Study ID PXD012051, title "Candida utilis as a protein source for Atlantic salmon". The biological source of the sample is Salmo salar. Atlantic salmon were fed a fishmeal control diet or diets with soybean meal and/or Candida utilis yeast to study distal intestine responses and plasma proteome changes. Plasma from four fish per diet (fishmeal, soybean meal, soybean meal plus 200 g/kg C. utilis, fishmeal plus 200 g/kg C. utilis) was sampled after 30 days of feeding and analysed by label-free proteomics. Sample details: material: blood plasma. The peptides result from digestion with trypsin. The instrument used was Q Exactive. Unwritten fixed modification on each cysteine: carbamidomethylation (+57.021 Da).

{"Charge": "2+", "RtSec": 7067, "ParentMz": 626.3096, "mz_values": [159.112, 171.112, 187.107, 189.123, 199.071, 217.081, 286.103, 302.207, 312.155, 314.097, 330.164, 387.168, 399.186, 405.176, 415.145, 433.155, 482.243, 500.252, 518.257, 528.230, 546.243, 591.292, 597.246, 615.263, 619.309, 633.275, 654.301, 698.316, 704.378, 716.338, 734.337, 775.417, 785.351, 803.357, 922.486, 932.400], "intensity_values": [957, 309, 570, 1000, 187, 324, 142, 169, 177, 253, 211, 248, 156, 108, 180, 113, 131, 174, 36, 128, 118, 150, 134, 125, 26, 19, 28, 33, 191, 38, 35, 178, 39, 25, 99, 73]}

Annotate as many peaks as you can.
- y2, 189.123
- y3, 302.207
- b2, 187.107
- b4, 405.176
- b6, 619.309
- b7, 734.337
- y2-H2O, 171.112
- b4-H2O, 387.168
- b5-H2O, 500.252
- b8-H2O, 803.357
- b9-H2O, 932.400
- a2, 159.112
- int. TD-H2O, 199.071
- int. TD, 217.081
- int. LTD-H2O, 312.155
- int. LTD, 330.164
- int. TDSE, 433.155

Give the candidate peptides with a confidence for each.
{"SVMSLTDSELGL": "99%"}

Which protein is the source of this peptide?
Leucine-rich alpha-2-glycoprotein isoform X1 (LOC106571173, A0A1S3M888), residues 370 to 381.